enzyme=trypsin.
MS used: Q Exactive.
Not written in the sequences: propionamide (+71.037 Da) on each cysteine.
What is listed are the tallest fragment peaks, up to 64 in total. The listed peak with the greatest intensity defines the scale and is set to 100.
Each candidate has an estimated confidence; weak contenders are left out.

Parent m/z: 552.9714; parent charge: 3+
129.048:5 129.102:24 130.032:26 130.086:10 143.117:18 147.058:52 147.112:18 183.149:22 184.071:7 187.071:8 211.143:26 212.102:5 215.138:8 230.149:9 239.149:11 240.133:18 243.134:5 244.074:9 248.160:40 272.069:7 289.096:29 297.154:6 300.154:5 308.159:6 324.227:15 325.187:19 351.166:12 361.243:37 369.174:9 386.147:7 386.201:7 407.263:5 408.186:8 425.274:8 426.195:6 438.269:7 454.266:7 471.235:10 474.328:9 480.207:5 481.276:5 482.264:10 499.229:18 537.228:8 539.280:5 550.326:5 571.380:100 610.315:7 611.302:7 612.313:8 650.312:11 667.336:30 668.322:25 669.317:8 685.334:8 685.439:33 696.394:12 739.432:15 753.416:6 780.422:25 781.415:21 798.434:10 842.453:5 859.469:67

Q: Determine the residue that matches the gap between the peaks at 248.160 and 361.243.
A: Measured gap 113.083 versus residue mass 113.084: a match to leucine or isoleucine (L/I).

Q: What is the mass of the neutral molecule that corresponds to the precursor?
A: Using (m/z − 1.00728) × 3, the mass is 1655.892 Da.

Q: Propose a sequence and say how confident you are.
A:
#1 QKELEGICNPIITK	99%

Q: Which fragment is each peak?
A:
129.102  y1-H2O
130.086  y1-NH3
147.112  y1
183.149  internal PI-CO
187.071  internal EG
211.143  internal PI
212.102  internal NP
215.138  internal IT
230.149  y2-H2O
239.149  b2-H2O
240.133  b2-NH3
243.134  internal EL
248.160  y2
289.096  internal CN
300.154  internal LEG
324.227  internal PII
325.187  internal NPI
361.243  y3
369.174  b3-NH3
386.147  internal CNP
386.201  b3
425.274  internal PIIT
438.269  internal NPII
474.328  y4
481.276  b4-H2O
482.264  b4-NH3
499.229  internal ICNP
571.380  y5
610.315  b5-H2O
611.302  b5-NH3
667.336  b6-H2O
668.322  b6-NH3
780.422  b7-H2O
798.434  b7
859.469  y7

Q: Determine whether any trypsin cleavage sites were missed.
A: The count is 1, after K2.

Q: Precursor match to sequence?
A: Theoretical m/z 552.9712; mass error +0.4 ppm.

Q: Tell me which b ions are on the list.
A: b3 and b7.